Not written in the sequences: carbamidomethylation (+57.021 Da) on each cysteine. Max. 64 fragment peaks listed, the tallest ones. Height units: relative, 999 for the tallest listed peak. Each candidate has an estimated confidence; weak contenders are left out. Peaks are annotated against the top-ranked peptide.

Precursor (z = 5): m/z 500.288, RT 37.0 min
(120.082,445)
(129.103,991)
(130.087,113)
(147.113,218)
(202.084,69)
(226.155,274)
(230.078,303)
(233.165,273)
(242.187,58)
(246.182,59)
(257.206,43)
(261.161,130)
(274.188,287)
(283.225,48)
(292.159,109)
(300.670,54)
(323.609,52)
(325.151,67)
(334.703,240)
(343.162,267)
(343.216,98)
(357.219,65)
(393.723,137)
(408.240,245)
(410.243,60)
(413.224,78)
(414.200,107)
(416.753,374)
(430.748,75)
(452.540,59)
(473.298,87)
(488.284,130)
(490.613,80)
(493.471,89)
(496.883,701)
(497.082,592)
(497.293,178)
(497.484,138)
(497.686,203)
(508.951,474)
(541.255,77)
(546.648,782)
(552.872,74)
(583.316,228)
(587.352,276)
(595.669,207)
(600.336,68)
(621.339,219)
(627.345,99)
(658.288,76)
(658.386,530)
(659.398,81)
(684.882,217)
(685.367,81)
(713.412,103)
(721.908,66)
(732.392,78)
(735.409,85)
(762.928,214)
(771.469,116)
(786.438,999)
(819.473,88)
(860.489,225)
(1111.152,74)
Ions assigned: {"y1": 147.113, "y2": 246.182, "y7": 786.438, "y7++": 393.723, "y12++": 684.882, "y14++": 762.928, "y14+++": 508.951, "y15++": 819.473, "y15+++": 546.648, "y16+++": 595.669, "b2": 242.187, "b5": 600.336, "b5++": 300.670, "b7": 860.489, "b7++": 430.748, "y1-H2O": 129.103, "y1-NH3": 130.087, "y9-H2O++": 497.293, "b5-NH3": 583.316, "b5-NH3++": 292.159, "b13-NH3++": 735.409, "p-NH3^5": 496.883, "internal DN-CO": 202.084, "internal PK": 226.155, "internal DN": 230.078, "internal LF-CO": 233.165, "internal LF": 261.161, "internal PKPS": 410.243, "immonium F": 120.082, "p-NH3^5 isotope": 497.082}
Potential peptides:
1) KLKDDLFLGVKDNPKPSQEVVK | 90%
Modifications: none
Molecular formula: C113H189N29O34
Theoretical neutral mass: 2496.3952 Da
Intensity explained: 64%
From protein: Histone-lysine N-methyltransferase SMYD1 (SMYD1, Q8NB12)
Taxon: Homo sapiens
Observed mass: 2496.404 Da

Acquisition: Organism of origin: Homo sapiens. Peptides were produced with trypsin as the protease. Precursor fragmentation: HCD.